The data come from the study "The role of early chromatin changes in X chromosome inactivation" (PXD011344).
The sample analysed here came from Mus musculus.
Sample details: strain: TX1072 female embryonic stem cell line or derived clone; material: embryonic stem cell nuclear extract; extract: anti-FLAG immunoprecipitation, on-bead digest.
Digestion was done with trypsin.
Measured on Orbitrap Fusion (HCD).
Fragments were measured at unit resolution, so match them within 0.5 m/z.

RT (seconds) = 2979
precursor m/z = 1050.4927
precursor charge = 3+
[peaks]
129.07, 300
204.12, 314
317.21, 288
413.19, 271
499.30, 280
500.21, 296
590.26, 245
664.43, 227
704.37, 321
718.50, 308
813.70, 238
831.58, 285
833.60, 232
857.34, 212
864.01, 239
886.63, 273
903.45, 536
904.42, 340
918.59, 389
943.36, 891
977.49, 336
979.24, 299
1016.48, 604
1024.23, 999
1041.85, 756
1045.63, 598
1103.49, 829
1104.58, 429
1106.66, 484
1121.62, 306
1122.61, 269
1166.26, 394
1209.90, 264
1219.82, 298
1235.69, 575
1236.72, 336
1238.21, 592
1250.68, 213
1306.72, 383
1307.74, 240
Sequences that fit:
- MSHSSSGSAALSPGEEAEQAETSSIQSSVLGK (0.90)
Modified residues: none; Formula: C127H209N37O54S; Calculated mass: 3148.4466 Da; Mass error: +3.1 ppm; Intensity explained: 50%; Cleavages seen: 12 of 31; Residues the ladder does not order: M1-A10, P13-Q19, T22-S23, S27-V29, G31-K32
Assigned peaks: 129.07 (y1-H2O), 204.12 (y2), 317.21 (y3), 590.26 (y6), 718.50 (y7), 831.58 (y8), 903.45 (b10), 904.42 (b10 iso1), 918.59 (y9), 1016.48 (b11), 1024.23 (y20++), 1103.49 (b12), 1104.58 (b12 iso1), 1106.66 (y11), 1235.69 (y12), 1236.72 (y12 iso1), 1306.72 (y13), 1307.74 (y13 iso1)